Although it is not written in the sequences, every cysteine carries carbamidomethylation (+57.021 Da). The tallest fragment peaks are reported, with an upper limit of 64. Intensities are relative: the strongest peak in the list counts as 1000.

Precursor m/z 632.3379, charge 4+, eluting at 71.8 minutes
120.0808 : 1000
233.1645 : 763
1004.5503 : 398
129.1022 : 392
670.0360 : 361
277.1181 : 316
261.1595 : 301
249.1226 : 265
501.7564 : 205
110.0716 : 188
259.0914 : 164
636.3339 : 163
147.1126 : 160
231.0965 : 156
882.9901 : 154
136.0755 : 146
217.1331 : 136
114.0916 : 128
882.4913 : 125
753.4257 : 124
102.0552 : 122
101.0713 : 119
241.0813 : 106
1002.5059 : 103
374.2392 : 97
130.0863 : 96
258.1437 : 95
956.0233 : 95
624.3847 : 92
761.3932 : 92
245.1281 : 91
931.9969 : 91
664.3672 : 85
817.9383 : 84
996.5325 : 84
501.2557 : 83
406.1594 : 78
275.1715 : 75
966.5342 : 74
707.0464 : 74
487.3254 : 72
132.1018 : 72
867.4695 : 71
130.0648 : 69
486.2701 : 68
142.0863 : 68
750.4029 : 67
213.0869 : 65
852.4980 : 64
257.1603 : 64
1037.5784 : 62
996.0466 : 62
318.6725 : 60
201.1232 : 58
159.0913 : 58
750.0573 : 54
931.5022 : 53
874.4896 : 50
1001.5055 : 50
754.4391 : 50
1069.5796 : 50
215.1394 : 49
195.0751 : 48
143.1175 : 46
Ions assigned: 147.1126 is y1 +K; 275.1715 is y2 +Q; 374.2392 is y3 +V; 487.3254 is y4 +L; 624.3847 is y5 +H; 753.4257 is y6 +E; 852.4980 is y7 +V; 966.5342 is y8 +N; 1037.5784 is y9 +A; 882.4913 is y15^2; 956.0233 is y16^2 +F; 1004.5503 is y17^2 +P; 670.0360 is y17^3; 261.1595 is b2 +IF; 129.1022 is y1-18; 130.0863 is y1-17; 257.1603 is y2-18; 258.1437 is y2-17; 996.0466 is y17-17^2; 233.1645 is a2; 215.1394 is internal TI; 217.1331 is internal PF-28; 231.0965 is internal EE-28; 241.0813 is internal EE-18; 245.1281 is internal PF; 249.1226 is internal FT; 259.0914 is internal EE; 277.1181 is internal FE; 406.1594 is internal FEE; 486.2701 is internal TIRD; 101.0713 is immonium Q; 102.0552 is immonium E; 110.0716 is immonium H; 120.0808 is immonium F; 882.9901 is y15^2 iso1
Candidates: {"IFEEPFTIRDLQANVEHLVQK": "99%"}
Formula: C115H180N30O34 | Calculated mass: 2525.3278 Da | Intensity explained: 74% | Bonds covered: 13 of 20 | Protein match: ATP-dependent 6-phosphofructokinase, muscle type (PFKM, P08237) | Organism: Homo sapiens | Neutral mass: 2525.322 Da | Stretches of unproven order: I1-F2, T7-Q12

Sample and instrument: The material is from Homo sapiens. Experimental condition: material: ejaculated spermatozoa. Peptide fragmentation: HCD.